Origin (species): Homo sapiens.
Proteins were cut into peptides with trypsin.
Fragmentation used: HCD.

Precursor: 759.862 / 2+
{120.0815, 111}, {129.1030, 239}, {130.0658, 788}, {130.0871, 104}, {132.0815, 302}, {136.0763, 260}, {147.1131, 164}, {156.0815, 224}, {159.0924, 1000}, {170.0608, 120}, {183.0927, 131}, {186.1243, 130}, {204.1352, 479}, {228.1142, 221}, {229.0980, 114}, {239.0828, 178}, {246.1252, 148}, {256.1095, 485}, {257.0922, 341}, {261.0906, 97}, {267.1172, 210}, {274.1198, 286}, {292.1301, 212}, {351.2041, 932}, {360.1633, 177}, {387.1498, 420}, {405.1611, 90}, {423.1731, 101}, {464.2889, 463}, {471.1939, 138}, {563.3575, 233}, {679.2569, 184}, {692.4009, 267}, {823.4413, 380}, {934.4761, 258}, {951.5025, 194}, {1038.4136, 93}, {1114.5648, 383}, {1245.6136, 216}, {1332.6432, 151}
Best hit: WSMYQMEVIFGK (firm, 99%)
Modifications: none
Bond coverage: 11 of 11
Organism: Homo sapiens
Order taken from the database: none
Interpreted peaks: Imm-F 120.0815, y(1)-H2O 129.1030, y(1)-NH3 130.0871, Imm-Y 136.0763, y(1) 147.1131, Imm-W 159.0924, y(2)-H2O 186.1243, y(2) 204.1352, a(2) 246.1252, b(2)-H2O 256.1095, internal ME 261.0906, b(2) 274.1198, internal YQ 292.1301, y(3) 351.2041, internal MEV 360.1633, b(3)-H2O 387.1498, b(3) 405.1611, internal MYQ 423.1731, y(4) 464.2889, y(5) 563.3575, b(5)-NH3 679.2569, y(6) 692.4009, y(7) 823.4413, y(8)-NH3 934.4761, y(8) 951.5025, b(8)-NH3 1038.4136, y(9) 1114.5648, y(10) 1245.6136, y(11) 1332.6432